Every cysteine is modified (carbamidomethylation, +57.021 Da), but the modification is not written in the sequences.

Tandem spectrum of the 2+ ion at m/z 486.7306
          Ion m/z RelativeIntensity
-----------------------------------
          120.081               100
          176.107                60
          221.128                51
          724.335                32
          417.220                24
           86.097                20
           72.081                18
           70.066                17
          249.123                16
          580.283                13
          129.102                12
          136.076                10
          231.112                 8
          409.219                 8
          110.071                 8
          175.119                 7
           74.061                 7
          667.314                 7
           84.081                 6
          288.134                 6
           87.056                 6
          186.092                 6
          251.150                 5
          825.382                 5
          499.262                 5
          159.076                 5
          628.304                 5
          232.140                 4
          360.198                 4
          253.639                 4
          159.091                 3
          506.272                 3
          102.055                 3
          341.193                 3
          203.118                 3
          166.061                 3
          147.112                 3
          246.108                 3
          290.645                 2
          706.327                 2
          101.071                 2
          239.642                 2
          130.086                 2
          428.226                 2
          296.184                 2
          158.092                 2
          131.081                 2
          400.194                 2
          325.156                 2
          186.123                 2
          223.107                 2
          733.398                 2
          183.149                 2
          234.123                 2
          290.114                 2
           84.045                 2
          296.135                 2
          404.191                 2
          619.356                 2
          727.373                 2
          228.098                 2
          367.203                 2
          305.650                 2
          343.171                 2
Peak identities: 74.061: imm. T; 84.045: imm. Q-NH3; 101.071: imm. Q; 120.081: imm. F; 131.081: internal-TG-CO; 136.076: imm. Y; 158.092: y1-NH3+; 159.076: internal-TG; 175.119: y1+; 221.128: a2+; 228.098: internal-TGS-H2O; 231.112: b2-H2O+; 232.140: y2+; 246.108: internal-TGS; 249.123: b2+; 288.134: b3-H2O+; 290.645: y5++; 325.156: y6-H2O++; 343.171: y3-NH3+; 360.198: y3+; 400.194: y4-NH3+; 404.191: y8-H2O++; 417.220: y4+; 580.283: y5+; 667.314: y6+; 706.327: y7-H2O+; 724.335: y7+; 825.382: y8+
Rank 1: FTGSYGQGR
Confidence: secure, 99%
Modifications: none
Calculated monoisotopic mass: 971.4461 Da
Precursor error: +0.6 ppm
Bond coverage: 8 of 8
Protein: Soluble scavenger receptor cysteine-rich domain-containing protein SSC5D (LOC115573554, A0A671VY82)

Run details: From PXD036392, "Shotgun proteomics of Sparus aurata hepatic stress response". In terms of species, the sample is from Sparus aurata. The sample: material: liver; trial: net handling; time: 45 days. The proteins underwent trypsin digestion. Note that the instrument was Q Exactive.